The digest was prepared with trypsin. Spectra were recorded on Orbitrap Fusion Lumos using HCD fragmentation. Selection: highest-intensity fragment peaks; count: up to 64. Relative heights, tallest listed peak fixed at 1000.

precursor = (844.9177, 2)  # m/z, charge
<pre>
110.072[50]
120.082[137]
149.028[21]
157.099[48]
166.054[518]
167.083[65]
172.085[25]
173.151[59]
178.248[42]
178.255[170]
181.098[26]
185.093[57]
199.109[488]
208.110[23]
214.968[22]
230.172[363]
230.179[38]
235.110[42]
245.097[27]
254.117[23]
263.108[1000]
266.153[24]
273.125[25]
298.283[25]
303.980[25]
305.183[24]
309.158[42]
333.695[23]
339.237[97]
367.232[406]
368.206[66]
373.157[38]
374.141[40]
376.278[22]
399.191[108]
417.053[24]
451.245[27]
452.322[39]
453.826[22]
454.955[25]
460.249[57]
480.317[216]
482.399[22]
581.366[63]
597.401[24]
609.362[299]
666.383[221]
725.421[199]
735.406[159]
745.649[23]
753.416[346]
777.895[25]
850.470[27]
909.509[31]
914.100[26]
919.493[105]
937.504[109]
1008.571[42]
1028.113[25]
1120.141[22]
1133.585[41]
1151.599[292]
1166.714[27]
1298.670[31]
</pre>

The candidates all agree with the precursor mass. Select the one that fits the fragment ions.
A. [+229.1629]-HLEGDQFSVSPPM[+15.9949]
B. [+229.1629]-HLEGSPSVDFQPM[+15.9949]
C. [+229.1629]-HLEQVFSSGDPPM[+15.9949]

Option: B; peptide: [+229.1629]-HLEGSPSVDFQPM[+15.9949].

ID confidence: almost certain, 98%
Peaks accounted for:
  110.072 immonium H
  120.082 immonium F
  157.099 SP-CO internal
  166.054 y1+
  167.083 SP-H2O internal
  185.093 SP internal
  199.109 y2-CH4SO+
  230.172 intact tag
  245.097 y2-H2O+
  263.108 y2+
  339.237 a1+
  367.232 b1+
  373.157 y3-H2O+
  374.141 y3-NH3+
  399.191 PSVD internal
  452.322 a2+
  460.249 b7-H2O++
  480.317 b2+
  581.366 a3+
  609.362 b3+
  666.383 b4+
  725.421 a5+
  735.406 b5-H2O+
  753.416 b5+
  850.470 b6+
  909.509 a7+
  919.493 b7-H2O+
  937.504 b7+
  1133.585 b9-H2O+
  1151.599 b9+
  1298.670 b10+